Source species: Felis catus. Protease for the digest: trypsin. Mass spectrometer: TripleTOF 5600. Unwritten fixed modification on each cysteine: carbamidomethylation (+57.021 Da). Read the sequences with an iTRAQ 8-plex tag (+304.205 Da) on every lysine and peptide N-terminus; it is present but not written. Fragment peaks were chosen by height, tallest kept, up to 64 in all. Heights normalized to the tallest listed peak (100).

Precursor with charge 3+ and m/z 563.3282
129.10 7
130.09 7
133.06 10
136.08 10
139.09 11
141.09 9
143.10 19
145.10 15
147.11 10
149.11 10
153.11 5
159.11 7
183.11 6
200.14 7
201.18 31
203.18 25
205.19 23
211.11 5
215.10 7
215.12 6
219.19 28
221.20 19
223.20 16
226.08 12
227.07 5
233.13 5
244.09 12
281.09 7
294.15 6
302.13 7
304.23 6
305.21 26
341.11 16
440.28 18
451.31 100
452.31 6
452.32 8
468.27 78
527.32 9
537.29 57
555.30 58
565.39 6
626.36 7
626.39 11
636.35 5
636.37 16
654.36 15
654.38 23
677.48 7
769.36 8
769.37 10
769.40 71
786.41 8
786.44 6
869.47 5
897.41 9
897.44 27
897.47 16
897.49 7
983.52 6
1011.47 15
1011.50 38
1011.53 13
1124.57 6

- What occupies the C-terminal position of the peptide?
  Lysine [K].

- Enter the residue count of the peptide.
  Residues: 9.

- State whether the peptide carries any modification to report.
  No.

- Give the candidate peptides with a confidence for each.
  YSVDQNLLK
Match confidence: 99%

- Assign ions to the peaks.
  m/z 136.08: Imm-Y
m/z 244.09: internal DQ
m/z 302.13: internal SVD
m/z 305.21: intact tag
m/z 440.28: a1+
m/z 451.31: y1+
m/z 468.27: b1+
m/z 527.32: a2+
m/z 537.29: b2-H2O+
m/z 555.30: b2+
m/z 626.39: a3+
m/z 636.37: b3-H2O+
m/z 654.38: b3+
m/z 677.48: y3+
m/z 769.40: b4+
m/z 897.47: b5+
m/z 1011.50: b6+
m/z 1124.57: b7+

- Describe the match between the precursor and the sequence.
  Referenced to the computed m/z of 563.3328, the error is -8.2 ppm.

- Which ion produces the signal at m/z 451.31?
  The peak at m/z 451.31 comes from y1+, that is, the last residue (K), charge 1+.

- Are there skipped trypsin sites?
  The peptide contains none.

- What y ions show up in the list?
  y1 and y3.